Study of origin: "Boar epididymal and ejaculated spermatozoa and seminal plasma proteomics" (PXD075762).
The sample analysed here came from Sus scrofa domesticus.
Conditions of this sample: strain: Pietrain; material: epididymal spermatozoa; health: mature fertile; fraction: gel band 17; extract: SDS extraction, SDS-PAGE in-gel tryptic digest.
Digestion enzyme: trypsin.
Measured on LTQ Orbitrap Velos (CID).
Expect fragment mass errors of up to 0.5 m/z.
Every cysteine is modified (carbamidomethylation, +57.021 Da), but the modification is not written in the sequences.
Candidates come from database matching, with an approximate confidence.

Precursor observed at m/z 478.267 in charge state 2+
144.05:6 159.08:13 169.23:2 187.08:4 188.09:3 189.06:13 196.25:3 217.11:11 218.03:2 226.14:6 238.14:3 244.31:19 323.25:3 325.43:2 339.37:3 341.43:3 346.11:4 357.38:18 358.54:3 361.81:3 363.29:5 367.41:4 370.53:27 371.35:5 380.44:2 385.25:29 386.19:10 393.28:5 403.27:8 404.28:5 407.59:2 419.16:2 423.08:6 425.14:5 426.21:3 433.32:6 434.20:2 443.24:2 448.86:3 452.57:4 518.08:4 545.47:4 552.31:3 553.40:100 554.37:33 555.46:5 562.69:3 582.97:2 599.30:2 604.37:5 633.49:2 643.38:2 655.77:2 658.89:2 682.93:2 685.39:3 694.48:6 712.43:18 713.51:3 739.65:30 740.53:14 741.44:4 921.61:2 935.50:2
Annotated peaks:
| m/z | ion |
|---|---|
| 159.08 | W immonium |
| 189.06 | a2 |
| 217.11 | b2 |
| 244.31 | y2 |
| 339.37 | y3-H2O |
| 357.38 | y3 |
| 358.54 | y3 M+1 |
| 370.53 | y6++ |
| 385.25 | b3-H2O |
| 386.19 | b3-H2O M+1 |
| 403.27 | b3 |
| 553.40 | y5 |
| 554.37 | y5 M+1 |
| 599.30 | b5 |
| 694.48 | b6-H2O |
| 712.43 | b6 |
| 713.51 | b6 M+1 |
| 739.65 | y6 |
| 740.53 | y6 M+1 |
Peptide: DTWPVLPK
ID confidence: 95%
Chemical formula: C46H70N10O12
Monoisotopic mass: 954.5175 Da
Precursor neutral mass: 954.519 Da
Order not shown by the fragments: D1-T2, P4-V5, P7-K8